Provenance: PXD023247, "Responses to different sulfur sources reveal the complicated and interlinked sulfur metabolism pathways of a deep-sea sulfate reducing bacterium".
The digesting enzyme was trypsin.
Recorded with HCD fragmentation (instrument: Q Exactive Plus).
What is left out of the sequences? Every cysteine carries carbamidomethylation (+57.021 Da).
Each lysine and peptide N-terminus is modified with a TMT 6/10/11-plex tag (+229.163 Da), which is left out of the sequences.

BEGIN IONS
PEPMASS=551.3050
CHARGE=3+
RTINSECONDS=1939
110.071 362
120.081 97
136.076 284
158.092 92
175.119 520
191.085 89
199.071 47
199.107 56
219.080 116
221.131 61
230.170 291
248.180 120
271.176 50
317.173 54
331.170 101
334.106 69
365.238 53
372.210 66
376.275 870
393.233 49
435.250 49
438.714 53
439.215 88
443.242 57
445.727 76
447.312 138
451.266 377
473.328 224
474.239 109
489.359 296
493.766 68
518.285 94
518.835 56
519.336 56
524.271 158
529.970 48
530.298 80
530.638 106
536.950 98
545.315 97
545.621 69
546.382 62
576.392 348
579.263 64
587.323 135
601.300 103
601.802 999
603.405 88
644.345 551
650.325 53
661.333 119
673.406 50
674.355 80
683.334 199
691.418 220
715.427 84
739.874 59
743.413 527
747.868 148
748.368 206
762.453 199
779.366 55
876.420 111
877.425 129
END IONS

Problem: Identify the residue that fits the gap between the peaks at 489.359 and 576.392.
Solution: Gap: 87.033 | Match: serine (S) | Residue mass: 87.032

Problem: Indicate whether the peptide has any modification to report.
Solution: Yes. Modification entry: oxidation on M6.

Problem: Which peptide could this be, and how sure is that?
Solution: DEIGVM(+15.99)ADSLK
Match confidence: 0.99

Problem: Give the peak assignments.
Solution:
- intact tag, 230.170
- internal M(+15.99)AD, 334.106
- y1, 376.275
- b2, 474.239
- y2, 489.359
- p-CH4SO+++, 529.970
- y3, 576.392
- b3, 587.323
- b4, 644.345
- y4-H2O, 673.406
- y4, 691.418
- b5, 743.413
- y5, 762.453